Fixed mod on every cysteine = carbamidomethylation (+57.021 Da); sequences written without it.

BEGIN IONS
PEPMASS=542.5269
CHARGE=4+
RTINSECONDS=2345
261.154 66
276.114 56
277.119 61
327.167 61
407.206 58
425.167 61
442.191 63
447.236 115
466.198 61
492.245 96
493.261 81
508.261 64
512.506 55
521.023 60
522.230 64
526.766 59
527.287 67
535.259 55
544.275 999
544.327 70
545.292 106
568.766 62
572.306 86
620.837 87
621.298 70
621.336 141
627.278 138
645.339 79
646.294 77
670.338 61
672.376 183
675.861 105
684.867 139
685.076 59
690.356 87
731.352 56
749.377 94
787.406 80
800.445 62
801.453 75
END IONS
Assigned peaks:
261.154	y2
447.236	y3
672.376	y5
800.445	y6
645.339	y10^2
492.245	b4
621.298	b5
749.377	b6
327.167	b3-H2O
568.766	b9-H2O^2
Call: SKEFEKEFENVQKPWNK - 99%
Mods: none
Monoisotopic mass: 2166.0746 Da
Intensity explained: 22%
Measured neutral mass: 2166.078 Da

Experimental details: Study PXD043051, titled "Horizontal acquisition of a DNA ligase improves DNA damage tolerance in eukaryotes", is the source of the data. Taxonomy: Adineta vaga. Sample conditions: material: whole animal soluble protein extract. Digestion of the proteins employed trypsin. The spectra were recorded on timsTOF Pro.